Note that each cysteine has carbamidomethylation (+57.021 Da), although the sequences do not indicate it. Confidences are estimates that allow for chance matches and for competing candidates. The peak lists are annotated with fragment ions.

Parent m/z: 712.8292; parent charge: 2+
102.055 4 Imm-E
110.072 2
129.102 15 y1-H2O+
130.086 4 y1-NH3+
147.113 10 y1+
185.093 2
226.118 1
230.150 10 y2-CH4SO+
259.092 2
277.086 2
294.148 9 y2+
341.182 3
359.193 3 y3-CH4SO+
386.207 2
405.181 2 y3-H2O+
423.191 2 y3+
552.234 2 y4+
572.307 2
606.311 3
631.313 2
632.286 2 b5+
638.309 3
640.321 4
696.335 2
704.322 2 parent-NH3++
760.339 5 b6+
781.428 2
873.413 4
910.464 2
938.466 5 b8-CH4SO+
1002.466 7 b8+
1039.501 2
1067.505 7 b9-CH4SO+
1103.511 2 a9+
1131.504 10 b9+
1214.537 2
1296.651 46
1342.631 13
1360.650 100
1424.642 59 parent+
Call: RAM[+15.9949]EQQLEEM[+15.9949]K
Confidence in the match: very strong
Lower-ranked matches: none in contention
Modified residues: oxidation on M3 and oxidation on M10; Error: +0.2 ppm; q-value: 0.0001; From protein: Myosin-9 isoform X1 (myh9b, A0AC58J082); Residues: 1531-1541; Residues the ladder does not order: R1-Q5

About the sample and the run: Taxon: Danio rerio. 25 larval heads lysed in LYSE buffer with beads and sonication; iST kit (PreOmics) digestion; C18 nano-LC (Ultimate 3000 RSLCnano) on Q Exactive, HCD; MaxQuant label-free quantification. Sample details: material: larval heads. Enzyme: trypsin. The peptides were measured on Q Exactive. These are deconvoluted peaks, so an ion of higher charge, the precursor included, can appear at its 1+ m/z.